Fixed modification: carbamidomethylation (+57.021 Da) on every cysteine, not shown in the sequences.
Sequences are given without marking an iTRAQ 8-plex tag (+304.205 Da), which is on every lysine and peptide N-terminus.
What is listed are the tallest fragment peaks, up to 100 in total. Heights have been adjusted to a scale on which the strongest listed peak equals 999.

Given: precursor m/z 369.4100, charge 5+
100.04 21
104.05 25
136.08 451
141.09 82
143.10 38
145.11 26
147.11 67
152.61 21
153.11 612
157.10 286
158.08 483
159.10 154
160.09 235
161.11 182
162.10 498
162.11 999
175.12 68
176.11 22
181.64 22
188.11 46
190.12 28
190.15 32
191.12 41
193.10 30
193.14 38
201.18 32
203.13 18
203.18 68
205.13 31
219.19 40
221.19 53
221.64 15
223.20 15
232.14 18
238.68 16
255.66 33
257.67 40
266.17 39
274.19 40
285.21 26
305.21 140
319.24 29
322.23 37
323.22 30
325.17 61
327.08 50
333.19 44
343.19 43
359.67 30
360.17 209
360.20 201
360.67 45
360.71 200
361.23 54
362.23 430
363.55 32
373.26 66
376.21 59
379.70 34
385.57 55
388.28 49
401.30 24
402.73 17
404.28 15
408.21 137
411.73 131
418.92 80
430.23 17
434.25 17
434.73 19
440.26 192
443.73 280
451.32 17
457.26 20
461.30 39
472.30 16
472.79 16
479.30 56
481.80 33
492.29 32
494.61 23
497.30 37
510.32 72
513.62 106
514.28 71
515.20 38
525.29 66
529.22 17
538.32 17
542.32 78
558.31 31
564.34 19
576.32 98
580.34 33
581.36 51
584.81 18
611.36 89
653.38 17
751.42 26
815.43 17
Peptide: GYKAGM[+15.9949]THVVR, 0.90
PTMs: oxidation on M6
Elemental formula: C67[13C]14H135N23[15N]2O21S
Calculated mass: 1842.0395 Da
Bond coverage: 10 of 10
Source protein: 60S ribosomal protein L3 (PHATR_13361, B5Y405)
Protein positions: 47-57
Taxon: Phaeodactylum tricornutum
Observed mass: 1842.014 Da
Residues the ladder does not order: none
Peaks accounted for: 136.08 (Imm-Y), 362.23 (b(1)), 443.73 (y(8) 2+), 440.26 (y(9) 3+), 408.21 (y(7) 2+), 411.73 (y(8)-CH4SO 2+), 611.36 (y(5)), 510.32 (y(4)), 175.12 (y(1)), 373.26 (y(3)), 525.29 (b(2)), 376.21 (y(7)-CH4SO 2+), 479.30 (b(3) 2+), 274.19 (y(2)), 497.30 (a(2)), 379.70 (y(6) 2+), 255.66 (y(4) 2+), 751.42 (y(7)-CH4SO), 104.05 (Imm-M), 494.61 (y(10) 3+), 434.73 (y(8)-H2O 2+), 815.43 (y(7))

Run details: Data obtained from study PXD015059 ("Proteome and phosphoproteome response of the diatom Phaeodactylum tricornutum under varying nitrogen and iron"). The material is from Phaeodactylum tricornutum. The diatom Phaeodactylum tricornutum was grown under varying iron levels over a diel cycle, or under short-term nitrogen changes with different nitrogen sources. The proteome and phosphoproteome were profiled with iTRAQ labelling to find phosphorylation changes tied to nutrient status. Protease: trypsin. Measured on LTQ Orbitrap Velos.